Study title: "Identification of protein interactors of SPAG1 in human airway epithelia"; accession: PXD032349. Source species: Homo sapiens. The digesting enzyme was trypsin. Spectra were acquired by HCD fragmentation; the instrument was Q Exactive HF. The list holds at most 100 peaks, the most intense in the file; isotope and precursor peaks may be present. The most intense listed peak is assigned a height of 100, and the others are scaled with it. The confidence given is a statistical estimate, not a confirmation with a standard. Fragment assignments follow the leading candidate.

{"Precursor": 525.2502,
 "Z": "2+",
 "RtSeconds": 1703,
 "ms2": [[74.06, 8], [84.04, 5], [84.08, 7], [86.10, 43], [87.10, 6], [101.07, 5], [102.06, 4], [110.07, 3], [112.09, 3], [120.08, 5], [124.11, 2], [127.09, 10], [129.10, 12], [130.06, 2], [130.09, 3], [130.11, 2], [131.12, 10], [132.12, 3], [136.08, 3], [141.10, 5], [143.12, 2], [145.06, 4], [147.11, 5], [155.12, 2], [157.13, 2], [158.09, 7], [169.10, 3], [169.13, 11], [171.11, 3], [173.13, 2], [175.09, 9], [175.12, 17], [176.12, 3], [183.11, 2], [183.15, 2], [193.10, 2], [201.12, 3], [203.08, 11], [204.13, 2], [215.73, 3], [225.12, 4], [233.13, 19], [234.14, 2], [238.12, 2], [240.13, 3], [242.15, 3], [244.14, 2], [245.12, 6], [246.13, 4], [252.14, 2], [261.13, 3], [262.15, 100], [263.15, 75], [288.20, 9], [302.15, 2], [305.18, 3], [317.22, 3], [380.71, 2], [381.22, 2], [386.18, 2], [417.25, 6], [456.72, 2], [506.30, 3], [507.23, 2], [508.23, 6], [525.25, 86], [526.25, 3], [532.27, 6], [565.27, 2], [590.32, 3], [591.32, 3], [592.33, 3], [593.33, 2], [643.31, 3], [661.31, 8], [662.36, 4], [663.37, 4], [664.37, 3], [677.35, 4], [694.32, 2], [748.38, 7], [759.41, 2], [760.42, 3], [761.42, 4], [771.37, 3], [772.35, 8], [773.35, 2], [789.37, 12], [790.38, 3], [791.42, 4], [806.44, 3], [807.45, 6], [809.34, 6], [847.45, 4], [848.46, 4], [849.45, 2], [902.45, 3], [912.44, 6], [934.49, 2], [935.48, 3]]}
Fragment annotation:
precursor 2+: 525.25
immonium L/I: 86.10
a_2: 233.13
y_1: 175.12
y_6: 789.37
y_2: 288.20
y_5: 661.31
y_6-NH3: 772.35
y_1-NH3: 158.09
y_3: 417.25
immonium L/I isotope: 87.10
y_4: 532.27
immonium E-H2O: 84.04
immonium Q: 101.07
immonium E: 102.06
immonium R-NH3: 112.09
y_1 isotope: 176.12
y_5-H2O: 643.31
b_2: 261.13
y_6 isotope: 790.38
y_6-H2O: 771.37
y_7: 902.45
y_6-H2O 2+: 386.18
y_6-NH3 isotope: 773.35
Rank 1: M[Oxidation]LQEDELR [confident, 99%]
Calculated mass: 1048.4859 Da | Precursor mass error: -0.1 ppm | Matched intensity: 37% | Bond coverage: 7 of 7 | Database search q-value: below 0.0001 | Taxon: Homo sapiens | Order taken from the database: none